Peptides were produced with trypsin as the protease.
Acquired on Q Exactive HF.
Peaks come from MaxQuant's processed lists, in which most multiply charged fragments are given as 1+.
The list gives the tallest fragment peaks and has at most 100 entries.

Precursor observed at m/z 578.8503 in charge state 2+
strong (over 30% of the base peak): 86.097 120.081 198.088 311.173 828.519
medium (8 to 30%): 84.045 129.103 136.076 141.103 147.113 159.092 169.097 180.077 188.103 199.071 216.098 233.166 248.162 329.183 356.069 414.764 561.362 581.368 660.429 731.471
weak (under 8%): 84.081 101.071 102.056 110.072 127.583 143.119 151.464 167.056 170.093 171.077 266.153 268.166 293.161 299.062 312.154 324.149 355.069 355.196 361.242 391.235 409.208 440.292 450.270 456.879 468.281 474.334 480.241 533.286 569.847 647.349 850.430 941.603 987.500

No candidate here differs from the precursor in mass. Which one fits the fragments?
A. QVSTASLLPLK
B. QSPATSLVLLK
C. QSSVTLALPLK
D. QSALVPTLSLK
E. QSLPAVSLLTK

(E)

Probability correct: 0.99
Assignments: imm(Q-NH3) = 84.05, imm(K-NH3) = 84.08, imm(L/I) = 86.10, a1 = 101.07, y1-H2O = 129.10, internal-PA-CO = 141.10, y1 = 147.11, internal-PA = 169.10, a2 = 188.10, b2-H2O = 198.09, b2-NH3 = 199.07, b2 = 216.10, y2 = 248.16, internal-PAV = 268.17, b3-H2O = 311.17, b3-NH3 = 312.15, b3 = 329.18, internal-PAVS = 355.20, y3 = 361.24, b4-NH3 = 409.21, y8^2 = 414.76, internal-PAVSL = 468.28, y4 = 474.33, b5-NH3 = 480.24, y5 = 561.36, precursor-H2O^2 = 569.85, internal-PAVSLL = 581.37, y6 = 660.43, y7 = 731.47, y8 = 828.52, y9 = 941.60